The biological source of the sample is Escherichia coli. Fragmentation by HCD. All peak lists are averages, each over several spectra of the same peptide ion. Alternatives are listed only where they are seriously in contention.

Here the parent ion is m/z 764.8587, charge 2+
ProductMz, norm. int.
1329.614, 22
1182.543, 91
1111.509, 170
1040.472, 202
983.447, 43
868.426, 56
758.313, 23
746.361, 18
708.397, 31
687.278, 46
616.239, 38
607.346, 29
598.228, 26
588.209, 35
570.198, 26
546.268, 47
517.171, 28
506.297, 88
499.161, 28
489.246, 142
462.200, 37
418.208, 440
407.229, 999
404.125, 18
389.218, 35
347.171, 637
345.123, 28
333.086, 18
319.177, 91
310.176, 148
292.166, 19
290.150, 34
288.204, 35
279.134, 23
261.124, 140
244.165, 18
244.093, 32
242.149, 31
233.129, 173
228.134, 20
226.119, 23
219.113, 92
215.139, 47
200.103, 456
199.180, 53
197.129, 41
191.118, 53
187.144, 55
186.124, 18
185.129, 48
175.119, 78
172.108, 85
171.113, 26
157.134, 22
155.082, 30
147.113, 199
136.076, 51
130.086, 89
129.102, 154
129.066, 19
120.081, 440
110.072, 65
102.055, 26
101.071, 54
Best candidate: [Carbamyl]-GVFAAGDC[Carbamidomethyl]TTVPYK
Confidence: 99%
Mods: carbamylation on the N-terminus and carbamidomethylation on C8
Molecular formula: C67H101N17O22S
Calculated mass: 1527.7028 Da
Cleavages seen: 12 of 13
From protein: Alkyl hydroperoxide reductase subunit F (ahpF, P35340)
Fragment ions:
407.23  y3
347.17  b3
200.10  b2
120.08  F immonium
418.21  b4
1040.47  y9
147.11  y1
233.13  int(PY-CO)
1111.51  y10
129.10  y1-H2O
310.18  y2
489.25  b5
261.12  int(PY)
219.11  int(FA)
1182.54  y11
319.18  a3
130.09  y1-NH3
506.30  y4
172.11  a2
868.43  y7
101.07  int(AG-CO)
191.12  int(FA-CO)
136.08  Y immonium
546.27  b6
983.45  y8
197.13  int(VP)
462.20  int(C[Carbamidomethyl]TTV)
389.22  y3-H2O
290.15  int(FAA)
244.09  int(AGD)
708.40  y6
607.35  y5
1329.61  y12
292.17  y2-H2O
129.07  int(AG)
333.09  int(GDC[Carbamidomethyl])
404.13  int(AGDC[Carbamidomethyl])